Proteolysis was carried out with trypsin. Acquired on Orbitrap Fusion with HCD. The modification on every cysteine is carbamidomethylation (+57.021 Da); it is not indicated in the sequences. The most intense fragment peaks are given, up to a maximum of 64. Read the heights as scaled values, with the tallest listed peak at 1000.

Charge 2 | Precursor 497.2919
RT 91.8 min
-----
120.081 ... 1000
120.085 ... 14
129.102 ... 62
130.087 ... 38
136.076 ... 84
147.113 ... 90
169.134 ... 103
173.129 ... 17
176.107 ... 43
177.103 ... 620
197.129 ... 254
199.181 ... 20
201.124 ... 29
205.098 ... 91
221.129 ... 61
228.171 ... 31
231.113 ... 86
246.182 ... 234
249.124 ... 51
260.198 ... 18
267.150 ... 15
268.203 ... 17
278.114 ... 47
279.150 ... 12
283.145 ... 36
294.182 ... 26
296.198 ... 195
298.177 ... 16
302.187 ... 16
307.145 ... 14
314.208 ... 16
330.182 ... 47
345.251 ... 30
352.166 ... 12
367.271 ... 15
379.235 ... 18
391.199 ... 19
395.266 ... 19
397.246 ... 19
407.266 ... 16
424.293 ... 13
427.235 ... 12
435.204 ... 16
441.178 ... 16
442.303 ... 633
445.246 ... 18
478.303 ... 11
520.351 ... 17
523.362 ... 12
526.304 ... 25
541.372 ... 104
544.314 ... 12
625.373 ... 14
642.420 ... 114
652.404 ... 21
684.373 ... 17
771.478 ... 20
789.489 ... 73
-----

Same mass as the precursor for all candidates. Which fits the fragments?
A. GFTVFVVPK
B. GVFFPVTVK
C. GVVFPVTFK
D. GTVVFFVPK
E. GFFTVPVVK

E, namely GFFTVPVVK. Matched fragment ions of the b and y series: 4 for A, 2 for B, 2 for C, 1 for D and 9 for E.

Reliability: confident
Annotation: immonium F (120.081), y1-H2O (129.102), y1-NH3 (130.087), y1 (147.113), internal VP-CO (169.134), internal TV-CO (173.129), a2 (177.103), internal VP (197.129), internal TV (201.124), b2 (205.098), internal FT-CO (221.129), y2-H2O (228.171), internal FT-H2O (231.113), y2 (246.182), internal FT (249.124), internal VPV (296.198), internal TVP (298.177), y3 (345.251), b3 (352.166), internal VPVV (395.266), internal TVPV (397.246), y4-H2O (424.293), b4-H2O (435.204), y4 (442.303), internal FTVP (445.246), y5 (541.372), y6 (642.420), y7-H2O (771.478), y7 (789.489)